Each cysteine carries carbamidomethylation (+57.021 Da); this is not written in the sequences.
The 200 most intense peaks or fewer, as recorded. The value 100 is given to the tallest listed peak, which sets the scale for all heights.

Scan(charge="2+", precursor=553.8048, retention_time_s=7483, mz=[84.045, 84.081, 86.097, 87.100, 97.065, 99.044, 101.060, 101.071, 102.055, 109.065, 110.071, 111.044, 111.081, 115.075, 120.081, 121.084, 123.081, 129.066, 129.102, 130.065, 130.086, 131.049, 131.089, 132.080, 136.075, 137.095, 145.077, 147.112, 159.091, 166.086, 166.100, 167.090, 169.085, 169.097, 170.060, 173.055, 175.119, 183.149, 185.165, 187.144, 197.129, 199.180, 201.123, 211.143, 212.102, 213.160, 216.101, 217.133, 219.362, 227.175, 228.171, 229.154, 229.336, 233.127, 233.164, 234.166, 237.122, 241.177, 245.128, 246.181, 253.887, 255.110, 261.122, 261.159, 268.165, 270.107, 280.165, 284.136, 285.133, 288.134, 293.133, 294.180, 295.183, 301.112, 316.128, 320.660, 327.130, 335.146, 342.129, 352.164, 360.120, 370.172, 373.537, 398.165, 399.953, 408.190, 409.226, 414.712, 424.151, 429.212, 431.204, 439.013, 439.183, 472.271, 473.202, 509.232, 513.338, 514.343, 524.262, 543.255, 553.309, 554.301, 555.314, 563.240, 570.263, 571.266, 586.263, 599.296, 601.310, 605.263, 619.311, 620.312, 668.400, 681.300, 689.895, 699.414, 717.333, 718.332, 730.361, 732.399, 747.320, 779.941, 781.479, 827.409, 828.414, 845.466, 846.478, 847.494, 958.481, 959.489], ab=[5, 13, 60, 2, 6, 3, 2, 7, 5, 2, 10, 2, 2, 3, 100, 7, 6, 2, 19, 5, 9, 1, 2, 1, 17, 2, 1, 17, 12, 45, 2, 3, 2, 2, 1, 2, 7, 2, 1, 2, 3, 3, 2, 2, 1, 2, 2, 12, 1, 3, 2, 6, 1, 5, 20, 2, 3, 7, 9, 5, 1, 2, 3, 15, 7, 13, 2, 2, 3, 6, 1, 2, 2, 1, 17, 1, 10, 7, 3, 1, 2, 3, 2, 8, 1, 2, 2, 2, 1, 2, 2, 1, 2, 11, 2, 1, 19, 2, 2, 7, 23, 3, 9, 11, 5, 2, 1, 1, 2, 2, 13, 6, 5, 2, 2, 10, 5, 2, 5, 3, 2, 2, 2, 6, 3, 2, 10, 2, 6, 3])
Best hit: YPFWPAVVK (prob. 99%)
Mods: none
Molecular formula: C58H79N11O11
Theoretical neutral mass: 1105.5961 Da
Bond coverage: 6 of 8
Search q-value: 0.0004
Protein: PWWP domain-containing DNA repair factor 3A (Pwwp3a, Q6DID5)
Species: Mus musculus
Observed mass: 1105.595 Da
Order taken from the database: P5-V7
Marked peaks:
mz,ion
120.08,immonium F
513.34,y(5)
129.10,y(1)-H2O
136.08,immonium Y
147.11,y(1)
84.08,immonium K-NH3
159.09,immonium W
472.27,y(8) 2+
699.41,y(6)
846.48,y(7)
130.09,y(1)-NH3
121.08,immonium F 13C
268.17,internal PAV
229.15,y(2)-NH3
233.13,a(2)
246.18,y(2)
261.12,b(2)
408.19,b(3)
131.09,y(1)-NH3 13C
514.34,y(5) 13C
431.20,internal PFW
228.17,y(2)-H2O
599.30,internal PFWPA

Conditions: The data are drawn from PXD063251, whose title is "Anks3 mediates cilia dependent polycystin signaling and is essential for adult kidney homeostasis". Source species: Mus musculus. The sample: strain: Pkd1 flox/flox; Pax8rtTA; TetOCre; material: primary kidney cell culture; extract: anti-Anks3 immunoprecipitate, 75 kDa gel band. The proteins had been digested by trypsin. Tandem mass spectra were obtained on Q Exactive Plus.